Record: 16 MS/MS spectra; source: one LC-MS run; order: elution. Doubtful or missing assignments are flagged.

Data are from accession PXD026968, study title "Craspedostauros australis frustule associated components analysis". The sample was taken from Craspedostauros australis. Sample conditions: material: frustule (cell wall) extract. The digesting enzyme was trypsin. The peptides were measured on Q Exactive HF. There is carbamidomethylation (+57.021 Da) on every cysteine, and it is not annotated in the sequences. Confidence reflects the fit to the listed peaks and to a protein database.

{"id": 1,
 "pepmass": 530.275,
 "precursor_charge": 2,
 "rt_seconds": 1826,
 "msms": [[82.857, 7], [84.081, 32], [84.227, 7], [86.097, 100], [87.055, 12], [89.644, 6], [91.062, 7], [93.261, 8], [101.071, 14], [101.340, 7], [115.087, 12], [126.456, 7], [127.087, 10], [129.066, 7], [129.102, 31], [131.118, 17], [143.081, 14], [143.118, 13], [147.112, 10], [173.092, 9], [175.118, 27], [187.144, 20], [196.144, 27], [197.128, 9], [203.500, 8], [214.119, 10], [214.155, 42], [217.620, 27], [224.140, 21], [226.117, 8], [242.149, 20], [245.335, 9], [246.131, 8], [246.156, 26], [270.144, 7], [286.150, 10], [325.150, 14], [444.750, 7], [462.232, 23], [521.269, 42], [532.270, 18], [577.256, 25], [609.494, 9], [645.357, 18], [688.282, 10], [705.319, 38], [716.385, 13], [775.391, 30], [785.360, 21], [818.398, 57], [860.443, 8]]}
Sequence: QIIQDSEAR
Est. probability: 95%
Source protein: Uncharacterized protein (CAUS1442_LOCUS9349, A0A7R9ZPS0)
Order not shown by the fragments: Q1-I2, S6-E7
Peak identities: 86.097 (immonium L/I) | 101.071 (a1) | 175.118 (y1) | 214.155 (a2) | 224.140 (b2-H2O) | 242.149 (b2) | 246.156 (y2) | 462.232 (y4) | 521.269 (precursor-H2O++) | 577.256 (y5) | 688.282 (y6-NH3) | 705.319 (y6) | 818.398 (y7)

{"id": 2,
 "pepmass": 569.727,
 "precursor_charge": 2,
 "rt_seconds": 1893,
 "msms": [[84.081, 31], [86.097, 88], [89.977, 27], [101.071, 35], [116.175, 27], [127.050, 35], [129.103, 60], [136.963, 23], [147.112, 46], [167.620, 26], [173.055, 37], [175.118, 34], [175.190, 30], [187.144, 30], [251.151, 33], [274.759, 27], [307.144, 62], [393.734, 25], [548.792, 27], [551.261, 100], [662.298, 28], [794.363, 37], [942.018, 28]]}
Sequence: GDGDNEPFCK
Est. probability: 90%
Order not shown by the fragments: G1-D2, G3-D4, N5-E6, P7-F8
Peak identities: 84.081 (immonium K-NH3) | 129.103 (y1-H2O) | 147.112 (y1) | 173.055 (b2) | 307.144 (y2) | 551.261 (y4) | 662.298 (y5-H2O) | 794.363 (y6)

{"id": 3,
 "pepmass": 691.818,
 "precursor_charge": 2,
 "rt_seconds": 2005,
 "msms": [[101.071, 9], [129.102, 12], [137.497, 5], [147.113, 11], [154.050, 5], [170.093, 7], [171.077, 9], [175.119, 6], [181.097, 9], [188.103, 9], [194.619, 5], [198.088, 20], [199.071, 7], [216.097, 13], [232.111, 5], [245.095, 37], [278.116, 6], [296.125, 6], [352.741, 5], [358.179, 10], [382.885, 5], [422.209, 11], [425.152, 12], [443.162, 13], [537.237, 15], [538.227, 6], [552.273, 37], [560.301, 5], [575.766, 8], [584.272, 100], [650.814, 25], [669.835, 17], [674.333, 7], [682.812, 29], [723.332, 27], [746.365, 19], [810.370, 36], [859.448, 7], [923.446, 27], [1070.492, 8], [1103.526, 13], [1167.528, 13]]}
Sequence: QSPM[+15.9949]LSSVDM[+15.9949]QK
Est. probability: 99%
Source protein: Uncharacterized protein (CAUS1442_LOCUS8362, A0A7R9WVT8)
Order not shown by the fragments: Q1-S2, S7-V8, M10-Q11
Peak identities: 101.071 (a1) | 129.102 (y1-H2O) | 147.113 (y1) | 188.103 (a2) | 198.088 (b2-H2O) | 199.071 (b2-NH3) | 216.097 (b2) | 245.095 (int(PM[+15.9949])) | 296.125 (b3-NH3) | 358.179 (int(PM[+15.9949]L)) | 422.209 (y3) | 443.162 (b4-NH3) | 537.237 (y4) | 552.273 (y10-CH4SO++) | 575.766 (y10-NH3++) | 584.272 (y10++) | 682.812 (precursor-H2O++) | 723.332 (y6) | 746.365 (y7-CH4SO) | 810.370 (y7) | 859.448 (y8-CH4SO) | 923.446 (y8) | 1070.492 (y9) | 1167.528 (y10)

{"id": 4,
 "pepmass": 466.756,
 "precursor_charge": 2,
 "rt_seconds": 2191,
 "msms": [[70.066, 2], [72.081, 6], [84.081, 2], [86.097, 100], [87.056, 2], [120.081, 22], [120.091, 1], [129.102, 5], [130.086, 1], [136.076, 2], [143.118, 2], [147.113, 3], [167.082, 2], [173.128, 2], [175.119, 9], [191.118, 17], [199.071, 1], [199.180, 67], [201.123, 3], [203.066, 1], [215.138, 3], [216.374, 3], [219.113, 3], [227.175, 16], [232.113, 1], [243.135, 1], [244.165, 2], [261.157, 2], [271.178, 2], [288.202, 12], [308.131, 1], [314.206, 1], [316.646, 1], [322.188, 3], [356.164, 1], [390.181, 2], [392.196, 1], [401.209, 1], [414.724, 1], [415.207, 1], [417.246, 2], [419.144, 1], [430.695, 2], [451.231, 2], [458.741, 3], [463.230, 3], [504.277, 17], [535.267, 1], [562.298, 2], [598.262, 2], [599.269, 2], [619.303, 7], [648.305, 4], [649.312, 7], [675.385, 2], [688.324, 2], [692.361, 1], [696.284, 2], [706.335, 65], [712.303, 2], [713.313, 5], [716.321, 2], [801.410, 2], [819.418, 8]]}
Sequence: LLSDSEIR
Est. probability: 98%
Order not shown by the fragments: none
Peak identities: 86.097 (immonium L/I) | 173.128 (int(LS-CO)) | 175.119 (y1) | 199.180 (a2) | 201.123 (int(LS)) | 203.066 (int(SD)) | 215.138 (int(EI-CO)) | 227.175 (b2) | 243.135 (int(EI)) | 271.178 (y2-NH3) | 288.202 (y2) | 314.206 (b3) | 401.209 (y7-H2O++) | 417.246 (y3) | 419.144 (int(SDSE)) | 504.277 (y4) | 619.303 (y5) | 688.324 (y6-H2O) | 706.335 (y6) | 801.410 (y7-H2O) | 819.418 (y7)

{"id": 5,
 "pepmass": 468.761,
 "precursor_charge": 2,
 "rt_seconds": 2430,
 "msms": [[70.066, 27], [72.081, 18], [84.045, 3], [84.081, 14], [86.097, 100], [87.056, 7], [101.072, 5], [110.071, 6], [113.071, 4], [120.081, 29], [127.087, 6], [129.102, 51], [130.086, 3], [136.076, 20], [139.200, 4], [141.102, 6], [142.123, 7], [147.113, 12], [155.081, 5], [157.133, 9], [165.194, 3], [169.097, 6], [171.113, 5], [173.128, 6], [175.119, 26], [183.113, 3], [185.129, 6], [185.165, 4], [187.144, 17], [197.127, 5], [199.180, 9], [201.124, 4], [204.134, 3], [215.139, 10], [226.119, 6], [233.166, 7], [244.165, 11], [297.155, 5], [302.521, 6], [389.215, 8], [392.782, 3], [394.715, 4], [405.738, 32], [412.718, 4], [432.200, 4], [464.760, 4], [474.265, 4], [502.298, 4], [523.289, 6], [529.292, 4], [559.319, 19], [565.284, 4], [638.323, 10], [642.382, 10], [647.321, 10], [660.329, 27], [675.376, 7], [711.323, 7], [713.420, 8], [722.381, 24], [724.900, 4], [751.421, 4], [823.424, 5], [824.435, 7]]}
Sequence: LTYGIVDR
Est. probability: 95%
Source protein: Acyl-CoA dehydrogenase/oxidase C-terminal domain-containing protein (CAUS1442_LOCUS2452, A0A7R9WNJ5)
Order not shown by the fragments: V6-D7
Peak identities: 72.081 (immonium V) | 86.097 (immonium L/I) | 136.076 (immonium Y) | 175.119 (y1) | 187.144 (a2) | 197.127 (b2-H2O) | 215.139 (b2) | 389.215 (y3) | 502.298 (y4) | 559.319 (y5) | 722.381 (y6) | 823.424 (y7)

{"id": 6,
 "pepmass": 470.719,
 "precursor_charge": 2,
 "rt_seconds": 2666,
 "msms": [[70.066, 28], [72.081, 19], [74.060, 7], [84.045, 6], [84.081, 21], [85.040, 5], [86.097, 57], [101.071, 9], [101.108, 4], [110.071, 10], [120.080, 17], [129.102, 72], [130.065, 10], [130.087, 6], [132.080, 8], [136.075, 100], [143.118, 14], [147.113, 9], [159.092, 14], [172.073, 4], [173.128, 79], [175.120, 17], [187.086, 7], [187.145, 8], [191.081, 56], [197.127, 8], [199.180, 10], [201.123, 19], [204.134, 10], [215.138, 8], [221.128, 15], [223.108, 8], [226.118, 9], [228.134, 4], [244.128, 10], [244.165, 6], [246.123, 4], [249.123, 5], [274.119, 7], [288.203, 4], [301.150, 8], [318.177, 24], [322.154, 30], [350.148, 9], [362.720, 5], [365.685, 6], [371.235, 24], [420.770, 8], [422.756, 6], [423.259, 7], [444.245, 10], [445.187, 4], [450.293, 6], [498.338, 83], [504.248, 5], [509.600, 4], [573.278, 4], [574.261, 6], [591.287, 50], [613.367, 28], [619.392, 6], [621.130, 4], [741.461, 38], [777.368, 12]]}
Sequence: YWSWNGK
Est. probability: 95%
Order not shown by the fragments: S3-W4
Peak identities: 84.081 (immonium K-NH3) | 101.108 (immonium K) | 129.102 (y1-H2O) | 130.087 (y1-NH3) | 136.075 (immonium Y) | 147.113 (y1) | 159.092 (immonium W) | 204.134 (y2) | 301.150 (y3-NH3) | 318.177 (y3) | 322.154 (a2) | 350.148 (b2) | 573.278 (y5-H2O) | 574.261 (y5-NH3) | 591.287 (y5) | 777.368 (y6)

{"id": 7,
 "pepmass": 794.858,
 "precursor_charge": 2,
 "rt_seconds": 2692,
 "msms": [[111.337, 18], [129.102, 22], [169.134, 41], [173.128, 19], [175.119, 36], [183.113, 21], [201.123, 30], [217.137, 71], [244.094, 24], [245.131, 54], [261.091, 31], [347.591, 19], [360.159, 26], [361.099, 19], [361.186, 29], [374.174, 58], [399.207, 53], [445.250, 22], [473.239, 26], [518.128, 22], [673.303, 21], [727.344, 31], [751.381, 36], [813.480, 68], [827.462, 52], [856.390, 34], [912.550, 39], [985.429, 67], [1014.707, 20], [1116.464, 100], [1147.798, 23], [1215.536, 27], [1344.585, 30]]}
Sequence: LMEVMEENVDHSR
Est. probability: 99%
Source protein: Uncharacterized protein (CAUS1442_LOCUS6084, A0A7R9WU60)
Order not shown by the fragments: L1-M2, N8-D10, H11-S12
Peak identities: 175.119 (y1) | 217.137 (a2) | 245.131 (b2) | 261.091 (int(ME)) | 360.159 (int(MEV)) | 374.174 (b3) | 399.207 (y3) | 473.239 (b4) | 727.344 (y6) | 856.390 (y7) | 985.429 (y8) | 1116.464 (y9) | 1215.536 (y10) | 1344.585 (y11)

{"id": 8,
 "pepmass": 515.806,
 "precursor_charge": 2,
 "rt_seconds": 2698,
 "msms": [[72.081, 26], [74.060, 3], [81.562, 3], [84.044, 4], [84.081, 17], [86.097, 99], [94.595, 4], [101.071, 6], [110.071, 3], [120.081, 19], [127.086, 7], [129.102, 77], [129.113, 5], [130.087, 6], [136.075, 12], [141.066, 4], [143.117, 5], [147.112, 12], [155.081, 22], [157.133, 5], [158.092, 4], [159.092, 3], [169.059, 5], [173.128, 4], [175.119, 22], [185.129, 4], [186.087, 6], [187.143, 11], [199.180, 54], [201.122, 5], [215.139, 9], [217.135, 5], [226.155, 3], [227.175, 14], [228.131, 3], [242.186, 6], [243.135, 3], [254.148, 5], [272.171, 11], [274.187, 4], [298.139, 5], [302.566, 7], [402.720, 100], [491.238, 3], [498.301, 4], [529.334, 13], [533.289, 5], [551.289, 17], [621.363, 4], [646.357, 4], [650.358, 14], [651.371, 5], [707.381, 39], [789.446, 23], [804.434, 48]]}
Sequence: LLPGVNYVR
Est. probability: 90%
Source protein: Large ribosomal subunit protein uL6 alpha-beta domain-containing protein (CAUS1442_LOCUS11982, A0A7R9X0C8)
Order not shown by the fragments: N6-Y7
Peak identities: 72.081 (immonium V) | 86.097 (immonium L/I) | 127.086 (int(PG-CO)) | 129.113 (immonium R) | 136.075 (immonium Y) | 155.081 (int(PG)) | 158.092 (y1-NH3) | 175.119 (y1) | 199.180 (a2) | 227.175 (b2) | 254.148 (int(PGV)) | 274.187 (y2) | 402.720 (y7++) | 551.289 (y4) | 650.358 (y5) | 707.381 (y6) | 804.434 (y7)

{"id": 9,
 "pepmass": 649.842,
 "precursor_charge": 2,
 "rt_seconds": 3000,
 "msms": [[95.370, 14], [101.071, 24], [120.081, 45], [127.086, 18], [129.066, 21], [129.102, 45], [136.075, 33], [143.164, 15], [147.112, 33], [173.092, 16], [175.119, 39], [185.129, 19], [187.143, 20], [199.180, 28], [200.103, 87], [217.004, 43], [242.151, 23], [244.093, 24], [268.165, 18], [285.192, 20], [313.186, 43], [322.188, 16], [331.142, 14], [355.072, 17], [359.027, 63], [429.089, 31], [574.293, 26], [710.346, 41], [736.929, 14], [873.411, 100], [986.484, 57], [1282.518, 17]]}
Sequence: GAALLYSTAEFR
Est. probability: 98%
Source protein: Choline/carnitine acyltransferase domain-containing protein (CAUS1442_LOCUS8177, A0A7R9ZP81)
Order not shown by the fragments: G1-A2, S7-E10
Peak identities: 101.071 (a2) | 120.081 (immonium F) | 129.066 (b2) | 136.075 (immonium Y) | 173.092 (int(TA)) | 175.119 (y1) | 185.129 (int(AL)) | 200.103 (b3) | 285.192 (a4) | 313.186 (b4) | 322.188 (y2) | 710.346 (y6) | 873.411 (y7)

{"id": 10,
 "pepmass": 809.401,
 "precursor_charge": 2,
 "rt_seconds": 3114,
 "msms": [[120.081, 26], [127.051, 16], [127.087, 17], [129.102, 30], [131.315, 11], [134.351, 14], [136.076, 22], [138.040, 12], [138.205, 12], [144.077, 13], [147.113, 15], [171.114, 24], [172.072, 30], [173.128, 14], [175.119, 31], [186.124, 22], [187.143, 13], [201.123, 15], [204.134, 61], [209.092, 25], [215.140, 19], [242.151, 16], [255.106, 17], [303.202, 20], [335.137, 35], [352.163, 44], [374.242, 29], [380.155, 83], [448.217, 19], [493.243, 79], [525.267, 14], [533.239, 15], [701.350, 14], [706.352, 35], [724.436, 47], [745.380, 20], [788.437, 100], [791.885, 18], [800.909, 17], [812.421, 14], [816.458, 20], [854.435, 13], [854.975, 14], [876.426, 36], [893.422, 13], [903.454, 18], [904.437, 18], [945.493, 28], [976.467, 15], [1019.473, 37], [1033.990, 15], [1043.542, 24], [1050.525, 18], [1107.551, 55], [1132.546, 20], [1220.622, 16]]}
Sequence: EPGNLGFDPM[+15.9949]GLAVGK
Est. probability: 99%
Source protein: Plastid light harvesting protein (CAUS1442_LOCUS2387, A0A7R9WNH4)
Order not shown by the fragments: E1-N4, P9-L12
Peak identities: 120.081 (immonium F) | 129.102 (y1-H2O) | 147.113 (y1) | 186.124 (y2-H2O) | 204.134 (y2) | 209.092 (b2-H2O) | 242.151 (int(GLA)) | 303.202 (y3) | 374.242 (y4) | 380.155 (b4-H2O) | 493.243 (b5-H2O) | 724.436 (y8-CH4SO) | 788.437 (y8) | 903.454 (y9) | 1050.525 (y10) | 1107.551 (y11) | 1220.622 (y12)

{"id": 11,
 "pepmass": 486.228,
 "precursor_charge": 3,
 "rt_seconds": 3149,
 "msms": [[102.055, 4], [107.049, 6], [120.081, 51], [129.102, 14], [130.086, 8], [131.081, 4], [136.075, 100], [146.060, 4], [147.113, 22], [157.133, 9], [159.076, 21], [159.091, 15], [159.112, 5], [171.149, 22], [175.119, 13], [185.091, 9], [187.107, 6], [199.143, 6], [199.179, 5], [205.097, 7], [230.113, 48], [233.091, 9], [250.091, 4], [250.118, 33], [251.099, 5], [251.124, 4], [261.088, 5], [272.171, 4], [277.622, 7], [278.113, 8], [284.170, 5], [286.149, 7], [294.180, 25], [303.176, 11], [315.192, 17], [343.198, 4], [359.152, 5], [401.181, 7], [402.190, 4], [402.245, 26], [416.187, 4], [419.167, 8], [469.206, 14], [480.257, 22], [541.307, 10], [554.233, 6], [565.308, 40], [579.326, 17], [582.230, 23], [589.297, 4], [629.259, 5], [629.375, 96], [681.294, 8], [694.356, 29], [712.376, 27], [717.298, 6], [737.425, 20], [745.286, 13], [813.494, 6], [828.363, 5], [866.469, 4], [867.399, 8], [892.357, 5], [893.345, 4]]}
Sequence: DRM[+15.9949]YYFYVQR
Est. probability: 99%
Order not shown by the fragments: D1-M3
Peak identities: 120.081 (immonium F) | 136.075 (immonium Y) | 175.119 (y1) | 286.149 (y2-NH3) | 303.176 (y2) | 402.245 (y3) | 419.167 (b3) | 554.233 (a4) | 565.308 (y4) | 582.230 (b4) | 681.294 (b5-CH4SO) | 712.376 (y5) | 717.298 (a5) | 745.286 (b5) | 828.363 (b6-CH4SO) | 892.357 (b6)

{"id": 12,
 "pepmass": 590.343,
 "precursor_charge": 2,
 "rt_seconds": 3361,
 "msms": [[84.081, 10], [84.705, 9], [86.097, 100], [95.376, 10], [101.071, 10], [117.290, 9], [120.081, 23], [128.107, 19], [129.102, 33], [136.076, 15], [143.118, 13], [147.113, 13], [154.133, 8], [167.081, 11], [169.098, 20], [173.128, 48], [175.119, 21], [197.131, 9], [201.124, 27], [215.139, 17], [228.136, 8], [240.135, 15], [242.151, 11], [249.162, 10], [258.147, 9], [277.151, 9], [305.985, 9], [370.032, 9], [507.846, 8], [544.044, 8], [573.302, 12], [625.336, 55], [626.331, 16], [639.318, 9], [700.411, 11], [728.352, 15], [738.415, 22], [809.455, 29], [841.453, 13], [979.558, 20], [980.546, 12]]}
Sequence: VTGLALPAYFK
Est. probability: 95%
Source protein: Uncharacterized protein (CAUS1442_LOCUS13010, A0A6T6HQV5)
Order not shown by the fragments: V1-T2, P7-F10
Peak identities: 84.081 (immonium K-NH3) | 86.097 (immonium L/I) | 120.081 (immonium F) | 129.102 (y1-H2O) | 136.076 (immonium Y) | 147.113 (y1) | 169.098 (int(PA)) | 173.128 (a2) | 201.124 (b2) | 240.135 (b3-H2O) | 242.151 (int(GLA)) | 258.147 (b3) | 277.151 (y2-NH3) | 625.336 (y5) | 738.415 (y6) | 809.455 (y7) | 979.558 (y9)

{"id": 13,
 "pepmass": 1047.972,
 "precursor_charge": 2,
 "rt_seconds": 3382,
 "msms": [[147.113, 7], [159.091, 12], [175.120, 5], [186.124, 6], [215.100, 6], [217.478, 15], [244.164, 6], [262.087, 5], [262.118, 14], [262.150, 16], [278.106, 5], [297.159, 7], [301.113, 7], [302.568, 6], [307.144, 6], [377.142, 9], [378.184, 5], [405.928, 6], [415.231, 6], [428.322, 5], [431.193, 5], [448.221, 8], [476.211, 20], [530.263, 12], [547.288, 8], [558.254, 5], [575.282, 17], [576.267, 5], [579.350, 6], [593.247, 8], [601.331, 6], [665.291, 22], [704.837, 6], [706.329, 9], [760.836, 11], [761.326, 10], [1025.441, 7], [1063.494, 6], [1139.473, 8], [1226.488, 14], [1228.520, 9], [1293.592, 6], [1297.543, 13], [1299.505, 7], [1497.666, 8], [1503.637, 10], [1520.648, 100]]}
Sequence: VDFNVPMNDDLEITDDSR
Est. probability: 90%
Source protein: Phosphoglycerate kinase (CAUS1442_LOCUS5237, A0A7R9ZL45)
Order not shown by the fragments: V1-D2, F3-N4, P6-D9, D10-E12, T14-D16
Peak identities: 175.120 (y1) | 215.100 (b2) | 262.118 (int(FN)) | 262.150 (y2) | 377.142 (int(DFN)) | 448.221 (a4) | 476.211 (b4) | 547.288 (a5) | 558.254 (b5-NH3) | 575.282 (b5) | 593.247 (y5) | 706.329 (y6) | 760.836 (y13++) | 1063.494 (y9) | 1503.637 (y13-NH3) | 1520.648 (y13)

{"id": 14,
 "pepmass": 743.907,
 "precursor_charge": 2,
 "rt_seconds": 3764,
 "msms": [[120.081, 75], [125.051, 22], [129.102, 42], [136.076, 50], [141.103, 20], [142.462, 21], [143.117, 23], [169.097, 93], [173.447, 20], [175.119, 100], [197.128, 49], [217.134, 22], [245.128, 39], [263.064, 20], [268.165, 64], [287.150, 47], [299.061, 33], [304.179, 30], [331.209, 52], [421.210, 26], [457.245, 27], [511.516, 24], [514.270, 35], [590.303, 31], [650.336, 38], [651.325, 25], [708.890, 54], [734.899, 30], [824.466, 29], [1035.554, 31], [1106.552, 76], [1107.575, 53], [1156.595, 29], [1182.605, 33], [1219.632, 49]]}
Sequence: APVIDLVQHGYFK
Est. probability: 85%
Source protein: Large ribosomal subunit protein uL15/eL18 domain-containing protein (CAUS1442_LOCUS1465, A0A6T6EAN7)
Order not shown by the fragments: A1-P2, D5-Q8, Y11-K13
Peak identities: 120.081 (immonium F) | 129.102 (y1-H2O) | 136.076 (immonium Y) | 141.103 (a2) | 169.097 (b2) | 268.165 (b3) | 457.245 (y3) | 514.270 (y4) | 651.325 (y5) | 734.899 (precursor-H2O++) | 1106.552 (y9) | 1219.632 (y10)

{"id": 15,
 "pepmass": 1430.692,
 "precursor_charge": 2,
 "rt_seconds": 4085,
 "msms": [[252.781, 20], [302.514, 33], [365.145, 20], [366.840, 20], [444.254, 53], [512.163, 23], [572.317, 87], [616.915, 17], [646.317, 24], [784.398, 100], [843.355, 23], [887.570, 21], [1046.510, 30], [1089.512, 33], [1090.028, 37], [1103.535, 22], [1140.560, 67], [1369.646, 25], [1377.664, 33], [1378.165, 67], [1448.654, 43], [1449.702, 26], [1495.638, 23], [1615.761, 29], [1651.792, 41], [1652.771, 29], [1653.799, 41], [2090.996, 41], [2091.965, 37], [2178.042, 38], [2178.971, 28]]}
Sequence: none found

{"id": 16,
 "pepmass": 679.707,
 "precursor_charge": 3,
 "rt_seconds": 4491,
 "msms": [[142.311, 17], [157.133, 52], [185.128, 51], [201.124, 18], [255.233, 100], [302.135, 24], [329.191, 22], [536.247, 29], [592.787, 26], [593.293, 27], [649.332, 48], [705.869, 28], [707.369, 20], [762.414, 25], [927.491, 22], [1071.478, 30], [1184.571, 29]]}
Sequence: LAETVLLLLEEHVM[+15.9949]TPGR
Est. probability: 90%
Order not shown by the fragments: L1-A2, E3-V5, E10-T15, P16-R18
Peak identities: 157.133 (a2) | 185.128 (b2) | 201.124 (int(TV)) | 302.135 (int(AET)) | 329.191 (y3) | 536.247 (y9++) | 592.787 (y10++) | 593.293 (y10++ isotope) | 649.332 (y11++) | 705.869 (y12++) | 762.414 (y13++) | 1071.478 (y9) | 1184.571 (y10)